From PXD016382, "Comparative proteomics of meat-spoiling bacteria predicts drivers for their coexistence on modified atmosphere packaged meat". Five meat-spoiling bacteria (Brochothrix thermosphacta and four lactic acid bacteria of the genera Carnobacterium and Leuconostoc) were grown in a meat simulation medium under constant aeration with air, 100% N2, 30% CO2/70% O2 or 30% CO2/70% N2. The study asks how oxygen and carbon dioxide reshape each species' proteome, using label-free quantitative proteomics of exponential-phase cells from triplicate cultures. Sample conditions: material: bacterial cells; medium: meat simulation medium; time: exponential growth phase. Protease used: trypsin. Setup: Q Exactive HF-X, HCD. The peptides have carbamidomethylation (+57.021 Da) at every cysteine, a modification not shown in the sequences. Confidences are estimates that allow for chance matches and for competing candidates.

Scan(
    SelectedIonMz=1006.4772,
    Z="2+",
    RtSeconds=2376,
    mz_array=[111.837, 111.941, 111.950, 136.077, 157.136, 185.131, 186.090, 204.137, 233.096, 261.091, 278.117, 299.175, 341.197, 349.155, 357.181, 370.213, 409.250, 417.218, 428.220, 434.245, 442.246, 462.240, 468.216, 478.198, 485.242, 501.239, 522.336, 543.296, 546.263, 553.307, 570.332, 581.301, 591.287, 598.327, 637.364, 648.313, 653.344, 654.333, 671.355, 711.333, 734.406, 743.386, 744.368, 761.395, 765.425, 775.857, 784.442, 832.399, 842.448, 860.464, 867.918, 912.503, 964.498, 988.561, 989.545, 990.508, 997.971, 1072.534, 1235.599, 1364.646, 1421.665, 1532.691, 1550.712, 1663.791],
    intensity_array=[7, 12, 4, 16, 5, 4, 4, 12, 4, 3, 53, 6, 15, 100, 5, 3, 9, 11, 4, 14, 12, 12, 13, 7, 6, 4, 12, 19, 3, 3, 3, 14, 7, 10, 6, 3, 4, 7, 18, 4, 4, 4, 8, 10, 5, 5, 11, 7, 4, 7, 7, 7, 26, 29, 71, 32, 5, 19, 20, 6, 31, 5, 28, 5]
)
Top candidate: YNAIEGEYCQIQTTHGK
Probability correct: 99%
Chemical formula: C86H130N24O30S
Precursor error: +14.6 ppm
Explained intensity: 59%
Bond coverage: 14 of 16
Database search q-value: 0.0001
Neutral mass: 2010.940 Da
Peak labels:
ion	m/z
y2	204.137
y3	341.197
y4	442.246
y5	543.296
y6	671.355
y7	784.442
y8	912.503
y9	1072.534
y10	1235.599
y11	1364.646
y12	1421.665
y12++	711.333
y13	1550.712
y13++	775.857
y14	1663.791
y14++	832.399
y15++	867.918
b2	278.117
b3	349.155
b4	462.240
b5	591.287
b6	648.313
y6-H2O	653.344
y6-NH3	654.333
y13-H2O	1532.691
b2-NH3	261.091
a4	434.245
parent-NH3++	997.971
int AI-CO	157.136
int AI	185.131
int NA	186.090
int NAI	299.175
int QIQ	370.213
int NAIE	428.220
imm(Y)	136.077